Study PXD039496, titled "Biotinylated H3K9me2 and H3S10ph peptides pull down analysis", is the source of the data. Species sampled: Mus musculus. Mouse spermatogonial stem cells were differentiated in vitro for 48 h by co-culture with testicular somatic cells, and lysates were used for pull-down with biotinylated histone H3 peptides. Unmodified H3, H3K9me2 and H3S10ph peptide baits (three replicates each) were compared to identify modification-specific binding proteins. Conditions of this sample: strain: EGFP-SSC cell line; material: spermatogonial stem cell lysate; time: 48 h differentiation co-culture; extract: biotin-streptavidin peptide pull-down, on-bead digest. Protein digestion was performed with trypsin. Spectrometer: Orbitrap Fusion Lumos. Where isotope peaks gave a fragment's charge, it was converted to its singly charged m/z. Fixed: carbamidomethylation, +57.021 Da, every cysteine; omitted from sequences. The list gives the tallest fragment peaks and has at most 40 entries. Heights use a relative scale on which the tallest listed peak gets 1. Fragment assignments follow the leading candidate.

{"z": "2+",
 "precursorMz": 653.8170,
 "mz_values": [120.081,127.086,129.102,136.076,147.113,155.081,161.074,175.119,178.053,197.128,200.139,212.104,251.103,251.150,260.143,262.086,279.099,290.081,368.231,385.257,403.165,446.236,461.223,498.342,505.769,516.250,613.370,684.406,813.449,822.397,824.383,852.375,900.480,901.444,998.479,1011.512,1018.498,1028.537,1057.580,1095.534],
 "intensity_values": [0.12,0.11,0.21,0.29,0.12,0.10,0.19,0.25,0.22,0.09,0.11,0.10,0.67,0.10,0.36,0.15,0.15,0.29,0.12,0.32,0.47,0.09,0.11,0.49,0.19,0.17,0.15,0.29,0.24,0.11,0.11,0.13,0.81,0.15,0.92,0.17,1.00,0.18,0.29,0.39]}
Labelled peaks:
m/z 175.12: y1
m/z 385.26: y3
m/z 498.34: y4
m/z 613.37: y5
m/z 684.41: y6
m/z 813.45: y7
m/z 900.48: y8
m/z 1028.54: y9
m/z 279.10: b2
m/z 368.23: y3-NH3
m/z 1011.51: y9-NH3
m/z 505.77: y9-H2O^2
m/z 251.10: a2
m/z 136.08: Y immonium
ID: DYQSEADLPIR
Confidence: 99%
PTMs: none
Elemental formula: C56H87N15O21
Theoretical neutral mass: 1305.6201 Da
Intensity explained: 41%
Bonds covered: 8 of 10
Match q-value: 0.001
Neutral mass: 1305.619 Da